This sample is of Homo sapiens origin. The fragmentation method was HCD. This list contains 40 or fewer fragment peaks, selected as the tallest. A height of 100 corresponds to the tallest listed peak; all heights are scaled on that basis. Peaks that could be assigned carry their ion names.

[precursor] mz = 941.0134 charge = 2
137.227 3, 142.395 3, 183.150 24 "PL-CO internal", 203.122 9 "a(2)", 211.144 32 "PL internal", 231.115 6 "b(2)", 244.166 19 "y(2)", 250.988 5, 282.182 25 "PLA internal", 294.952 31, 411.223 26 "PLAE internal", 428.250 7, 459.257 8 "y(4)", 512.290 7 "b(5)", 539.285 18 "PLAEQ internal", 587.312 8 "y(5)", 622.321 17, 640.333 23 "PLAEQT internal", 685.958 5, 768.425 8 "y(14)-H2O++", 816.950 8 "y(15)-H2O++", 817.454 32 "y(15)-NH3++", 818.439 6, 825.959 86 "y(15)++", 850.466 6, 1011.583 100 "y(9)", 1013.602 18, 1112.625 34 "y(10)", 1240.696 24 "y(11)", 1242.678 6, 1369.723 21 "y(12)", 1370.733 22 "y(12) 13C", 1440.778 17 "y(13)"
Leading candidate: MVPLAEQTPLTLQSQPK, probability 99%
Chemical formula: C83H141N21O26S
Error: +2.4 ppm
Explained intensity: 84%
Cleavages seen: 9 of 16
Protein's organism: Homo sapiens
Order taken from the database: M1-V2, P3-L4, P9-L12, S14-Q15, P16-K17